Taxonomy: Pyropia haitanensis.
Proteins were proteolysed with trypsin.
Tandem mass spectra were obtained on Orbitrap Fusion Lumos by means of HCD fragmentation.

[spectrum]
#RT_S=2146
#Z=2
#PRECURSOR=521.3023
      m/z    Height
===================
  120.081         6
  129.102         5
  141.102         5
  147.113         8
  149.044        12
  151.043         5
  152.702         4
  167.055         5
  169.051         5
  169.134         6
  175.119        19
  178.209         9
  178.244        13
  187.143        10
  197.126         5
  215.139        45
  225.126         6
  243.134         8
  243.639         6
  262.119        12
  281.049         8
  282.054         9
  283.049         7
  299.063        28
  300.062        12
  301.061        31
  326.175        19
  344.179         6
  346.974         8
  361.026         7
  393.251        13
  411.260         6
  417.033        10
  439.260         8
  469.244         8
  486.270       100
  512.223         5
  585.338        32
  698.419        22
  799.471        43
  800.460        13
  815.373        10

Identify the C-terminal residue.
Arginine, i.e. R.

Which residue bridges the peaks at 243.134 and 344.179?
Difference 101.045, in line with threonine (T) (residue mass 101.048).

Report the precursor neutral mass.
Applying (m/z − 1.00728) × 2 yields 1040.590 Da.

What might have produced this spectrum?
ELTLVPVDR
P(correct): 99%

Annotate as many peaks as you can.
175.12 is y1; 215.14 is a2; 225.13 is b2-H2O; 243.13 is b2; 243.64 is y4 2+; 326.18 is b3-H2O; 344.18 is b3; 411.26 is internal TLVP; 439.26 is b4-H2O; 469.24 is y4-NH3; 486.27 is y4; 585.34 is y5; 698.42 is y6; 799.47 is y7

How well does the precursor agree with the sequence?
The calculated value is m/z 521.3006, and the resulting error is +3.3 ppm.